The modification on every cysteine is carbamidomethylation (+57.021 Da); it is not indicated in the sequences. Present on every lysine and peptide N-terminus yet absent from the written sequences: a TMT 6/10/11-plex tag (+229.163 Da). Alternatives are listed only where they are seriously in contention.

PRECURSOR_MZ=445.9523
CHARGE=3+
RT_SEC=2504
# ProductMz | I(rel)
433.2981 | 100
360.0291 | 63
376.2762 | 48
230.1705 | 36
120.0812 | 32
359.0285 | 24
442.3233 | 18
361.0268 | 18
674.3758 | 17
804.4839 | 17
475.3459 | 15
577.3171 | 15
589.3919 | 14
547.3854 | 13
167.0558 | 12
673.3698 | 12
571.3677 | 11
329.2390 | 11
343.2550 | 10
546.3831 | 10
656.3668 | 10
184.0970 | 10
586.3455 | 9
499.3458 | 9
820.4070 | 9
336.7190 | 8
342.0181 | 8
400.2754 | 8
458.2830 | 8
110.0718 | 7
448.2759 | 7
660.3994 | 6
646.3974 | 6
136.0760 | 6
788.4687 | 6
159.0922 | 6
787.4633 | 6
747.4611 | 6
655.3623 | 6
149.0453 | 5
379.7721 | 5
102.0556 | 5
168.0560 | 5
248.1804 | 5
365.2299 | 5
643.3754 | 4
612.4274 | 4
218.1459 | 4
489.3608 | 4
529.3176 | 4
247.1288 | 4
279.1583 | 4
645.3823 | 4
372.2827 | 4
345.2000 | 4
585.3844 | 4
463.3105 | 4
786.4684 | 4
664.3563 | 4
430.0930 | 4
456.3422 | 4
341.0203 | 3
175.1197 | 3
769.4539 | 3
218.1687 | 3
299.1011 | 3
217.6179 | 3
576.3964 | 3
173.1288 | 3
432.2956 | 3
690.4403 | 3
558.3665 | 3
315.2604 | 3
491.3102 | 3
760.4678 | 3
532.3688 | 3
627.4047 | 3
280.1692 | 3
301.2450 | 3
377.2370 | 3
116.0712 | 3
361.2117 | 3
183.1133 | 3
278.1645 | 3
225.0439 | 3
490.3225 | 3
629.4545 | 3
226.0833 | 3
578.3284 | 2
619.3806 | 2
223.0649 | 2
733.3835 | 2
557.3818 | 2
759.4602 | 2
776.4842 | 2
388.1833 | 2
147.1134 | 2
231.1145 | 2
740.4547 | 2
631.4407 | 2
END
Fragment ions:
376.2762,y1 +K
433.2981,y2 +G
532.3688,y3 +V
329.2390,b1 +V
442.3233,b2 +I
589.3919,b3 +F
690.4403,b4 +T
747.4611,b5 +G
804.4839,b6 +G
365.2299,y6-18^2
786.4684,b6-18
301.2450,a1
776.4842,a6
120.0812,imm. F
230.1705,whole tag
Leading candidate: VIFTGGVGK
Assignment confidence: 99%
Monoisotopic mass: 1334.8328 Da
Bonds covered: 8 of 8
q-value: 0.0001
Protein's organism: Rattus norvegicus
Measured neutral mass: 1334.835 Da
Order taken from the database: none

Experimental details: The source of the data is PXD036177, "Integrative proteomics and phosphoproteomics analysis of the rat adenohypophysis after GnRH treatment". Species sampled: Rattus norvegicus. Experimental condition: material: adenohypophysis; multiplexed conditions: negative control and GnRH (gonadorelin) treated. Digest: trypsin. MS/MS on Q Exactive HF, fragmentation by HCD.